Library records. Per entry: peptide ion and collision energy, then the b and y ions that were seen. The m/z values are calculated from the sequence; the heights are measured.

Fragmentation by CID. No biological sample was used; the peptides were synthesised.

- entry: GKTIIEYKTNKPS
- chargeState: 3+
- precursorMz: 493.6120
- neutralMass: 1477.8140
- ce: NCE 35
186.1237 10 "b2"
203.1026 10 "y2"
223.1239 1 "y4²⁺"
257.1734 1 "b5²⁺"
273.6477 1 "y5²⁺"
287.1714 1 "b3"
331.1976 1 "y3"
337.6952 1 "y6²⁺"
400.2554 3 "b4"
403.2263 1 "b7²⁺"
419.2269 37 "y7²⁺"
445.2405 5 "y4"
467.2738 3 "b8²⁺"
483.7482 1 "y8²⁺"
513.3395 2 "b5"
540.2902 17 "y9²⁺"
546.2882 11 "y5"
596.8323 23 "y10²⁺"
638.8666 26 "b11²⁺"
642.3821 6 "b6"
647.3561 100 "y11²⁺"
674.3832 2 "y6"
687.3930 1 "b12²⁺"
711.4036 1 "y12²⁺"
805.4454 3 "b7"
837.4465 2 "y7"
933.5404 1 "b8"
966.4891 2 "y8"
1079.5731 1 "y9"
//

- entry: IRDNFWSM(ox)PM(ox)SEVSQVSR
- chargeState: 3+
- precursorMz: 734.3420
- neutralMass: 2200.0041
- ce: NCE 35
245.1426 2 "y4²⁺"
262.1510 5 "y2"
270.1924 2 "b2"
338.1928 1 "y6²⁺"
361.2194 4 "y3"
385.2194 1 "b3"
402.7141 4 "y7²⁺"
416.7086 3 "b6²⁺"
446.2302 2 "y8²⁺"
460.2247 2 "b7²⁺"
489.2780 6 "y4"
499.2623 2 "b4"
519.7479 2 "y9²⁺"
533.7424 7 "b8²⁺"
568.2742 100 "y10²⁺"
576.3100 27 "y5"
582.2687 2 "b9²⁺"
641.7919 10 "y11²⁺"
646.3307 13 "b5"
655.7864 10 "b10²⁺"
675.3784 19 "y6"
685.3079 17 "y12²⁺"
699.3025 12 "b11²⁺"
763.8238 9 "b12²⁺"
778.3476 12 "y13²⁺"
804.4210 17 "y7"
813.3580 15 "b13²⁺"
832.4100 18 "b6"
851.8818 2 "y14²⁺"
856.8740 7 "b14²⁺"
891.4531 19 "y8"
908.9033 1 "y15²⁺"
919.4421 9 "b7"
920.9033 7 "b15²⁺"
966.4167 5 "y16²⁺"
970.4375 17 "b16²⁺"
1038.4884 3 "y9"
1044.4673 2 "y17²⁺"
1066.4774 51 "b8"
1135.5413 28 "y10"
1163.5303 1 "b9"
1282.5767 1 "y11"
1310.5657 1 "b10"
1369.6086 2 "y12"
1397.5977 1 "b11"
1526.6403 1 "b12"
//

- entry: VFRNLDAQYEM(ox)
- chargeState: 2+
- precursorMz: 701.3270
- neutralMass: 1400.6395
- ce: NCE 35
247.1441 1 "b2"
295.0958 16 "y2"
373.2032 1 "b6²⁺"
403.2452 12 "b3"
458.1591 66 "y3"
472.7511 2 "b8²⁺"
517.2881 5 "b4"
554.2827 7 "b9²⁺"
578.2586 1 "y9²⁺"
586.2177 29 "y4"
618.8040 20 "b10²⁺"
630.3722 27 "b5"
651.7928 3 "y10²⁺"
657.2549 25 "y5"
745.3992 35 "b6"
772.2818 11 "y6"
816.4363 46 "b7"
885.3658 2 "y7"
944.4948 100 "b8"
999.4088 8 "y8"
1107.5582 50 "b9"
1155.5099 6 "y9"
1236.6007 45 "b10"
1302.5784 1 "y10"
//

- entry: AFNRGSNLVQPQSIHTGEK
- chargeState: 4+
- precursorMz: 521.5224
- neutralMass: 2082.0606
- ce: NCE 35
167.0921 1 "y3²⁺"
191.0993 6 "y5³⁺"
219.1128 4 "b2"
245.1321 1 "b4²⁺"
257.8047 1 "y7³⁺"
273.6428 1 "b5²⁺"
276.1554 1 "y2"
286.1454 1 "y5²⁺"
300.4909 1 "y8³⁺"
317.1588 1 "b6²⁺"
332.8418 5 "y9³⁺"
333.1557 5 "b3"
333.1768 5 "y3"
374.1803 4 "b7²⁺"
375.5280 5 "y10³⁺"
386.2034 2 "y7²⁺"
408.5508 10 "y11³⁺"
430.7223 31 "b8²⁺"
434.2245 2 "y4"
446.2455 14 "y12³⁺"
450.2327 4 "y8²⁺"
480.2565 32 "b9²⁺"
484.2598 5 "y13³⁺"
489.2568 7 "b4"
498.7591 100 "y9²⁺"
513.2705 23 "y14³⁺"
544.2858 16 "b10²⁺"
546.2783 2 "b5"
562.7884 48 "y10²⁺"
571.2834 3 "y5"
584.3043 2 "b16³⁺"
584.3113 2 "y16³⁺"
592.8122 2 "b11²⁺"
612.3226 60 "y11²⁺"
622.3256 75 "y17³⁺"
633.3104 5 "b6"
656.8415 3 "b12²⁺"
668.8646 14 "y12²⁺"
671.3484 9 "y18³⁺"
684.3675 1 "y6"
700.3575 1 "b13²⁺"
725.8860 4 "y13²⁺"
747.3533 4 "b7"
769.4021 1 "y14²⁺"
771.3995 2 "y7"
797.9128 1 "y15²⁺"
825.4290 1 "b15²⁺"
860.4373 15 "b8"
875.9528 1 "b16²⁺"
875.9634 1 "y16²⁺"
899.4581 1 "y8"
932.9849 1 "y17²⁺"
959.5057 4 "b9"
968.9849 1 "b18²⁺"
996.5109 5 "y9"
1006.5190 1 "y18²⁺"
1087.5643 1 "b10"
1124.5695 1 "y10"
//

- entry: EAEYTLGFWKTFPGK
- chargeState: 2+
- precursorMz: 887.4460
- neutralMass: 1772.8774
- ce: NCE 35
301.1870 43 "y3"
330.1296 4 "b3"
432.2423 1 "y7²⁺"
448.2554 17 "y4"
493.1929 3 "b4"
534.2873 3 "y9²⁺"
549.3031 16 "y5"
590.8293 2 "y10²⁺"
594.2406 3 "b5"
613.2980 1 "b10²⁺"
641.3531 6 "y11²⁺"
677.3981 23 "y6"
707.3246 5 "b6"
722.8848 36 "y12²⁺"
737.3561 2 "b12²⁺"
764.3461 4 "b7"
785.8824 1 "b13²⁺"
787.4061 27 "y13²⁺"
814.3932 39 "b14²⁺"
822.9247 19 "y14²⁺"
863.4774 56 "y7"
911.4146 10 "b8"
1010.5458 26 "y8"
1067.5673 100 "y9"
1097.4939 12 "b9"
1180.6514 45 "y10"
1225.5887 4 "b10"
1281.6990 31 "y11"
1326.6365 19 "b11"
1444.7623 6 "y12"
1473.7048 71 "b12"
1570.7577 1 "b13"
1573.8049 1 "y13"
1627.7792 14 "b14"
1644.8420 1 "y14"
//

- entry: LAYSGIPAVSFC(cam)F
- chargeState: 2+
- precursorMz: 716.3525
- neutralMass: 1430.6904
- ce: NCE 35
326.1169 9 "y2"
348.1918 1 "b3"
435.2238 1 "b4"
473.1853 2 "y3"
492.2453 2 "b5"
560.2173 31 "y4"
605.3293 72 "b6"
659.2858 5 "y5"
702.3821 2 "b7"
730.3229 1 "y6"
773.4192 5 "b8"
827.3756 100 "y7"
872.4876 48 "b9"
940.4597 1 "y8"
959.5197 3 "b10"
997.4811 1 "y9"
1084.5132 1 "y10"
1106.5880 2 "b11"
1247.5765 1 "y11"
1266.6188 2 "b12"
//

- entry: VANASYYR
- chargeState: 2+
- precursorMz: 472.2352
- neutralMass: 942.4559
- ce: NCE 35
171.1128 27 "b2"
175.1190 3 "y1"
285.1557 19 "b3"
330.1610 1 "y5²⁺"
338.1823 11 "y2"
356.1928 32 "b4"
387.1825 25 "y6²⁺"
422.7010 5 "y7²⁺"
443.2249 7 "b5"
501.2456 22 "y3"
588.2776 75 "y4"
606.2882 3 "b6"
659.3148 31 "y5"
769.3515 1 "b7"
773.3577 100 "y6"
844.3948 13 "y7"
//

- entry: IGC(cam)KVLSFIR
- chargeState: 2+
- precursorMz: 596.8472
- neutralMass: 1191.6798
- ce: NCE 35
171.1128 1 "b2"
175.1190 4 "y1"
288.2030 5 "y2"
318.1974 1 "y5²⁺"
331.1435 26 "b3"
336.1991 1 "b6²⁺"
379.7151 1 "b7²⁺"
431.7791 8 "y7²⁺"
435.2714 11 "y3"
453.2493 2 "b8²⁺"
459.2384 18 "b4"
509.7914 3 "b9²⁺"
511.7944 53 "y8²⁺"
522.3035 43 "y4"
540.3051 78 "y9²⁺"
558.3068 33 "b5"
635.3875 100 "y5"
671.3909 20 "b6"
734.4559 96 "y6"
758.4229 8 "b7"
862.5509 28 "y7"
905.4913 6 "b8"
1018.5754 9 "b9"
1022.5815 2 "y8"
1079.6030 2 "y9"
//

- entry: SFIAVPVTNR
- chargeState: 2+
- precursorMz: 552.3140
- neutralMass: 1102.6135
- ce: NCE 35
175.1190 1 "y1"
235.1077 5 "b2"
289.1619 1 "y2"
293.6690 1 "y5²⁺"
343.2032 1 "y6²⁺"
348.1918 8 "b3"
390.2096 1 "y3"
419.2289 13 "b4"
435.2638 14 "y8²⁺"
489.2780 1 "y4"
518.2973 66 "b5"
586.3307 100 "y5"
615.3501 1 "b6"
685.3992 15 "y6"
714.4185 1 "b7"
756.4363 18 "y7"
815.4662 1 "b8"
869.5203 5 "y8"
929.5091 1 "b9"
1016.5887 1 "y9"
//

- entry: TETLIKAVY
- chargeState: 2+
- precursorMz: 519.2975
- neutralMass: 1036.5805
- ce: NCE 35
182.0812 38 "y1"
231.0975 34 "b2"
281.1496 6 "y2"
297.1865 1 "y5²⁺"
332.1452 9 "b3"
343.7078 1 "b6²⁺"
352.1867 3 "y3"
353.7285 1 "y6²⁺"
379.2263 1 "b7²⁺"
404.2524 3 "y7²⁺"
428.7606 10 "b8²⁺"
445.2293 8 "b4"
468.7737 1 "y8²⁺"
480.2816 24 "y4"
558.3134 14 "b5"
593.3657 29 "y5"
686.4083 4 "b6"
706.4498 15 "y6"
757.4454 15 "b7"
807.4974 75 "y7"
856.5139 100 "b8"
936.5400 1 "y8"
//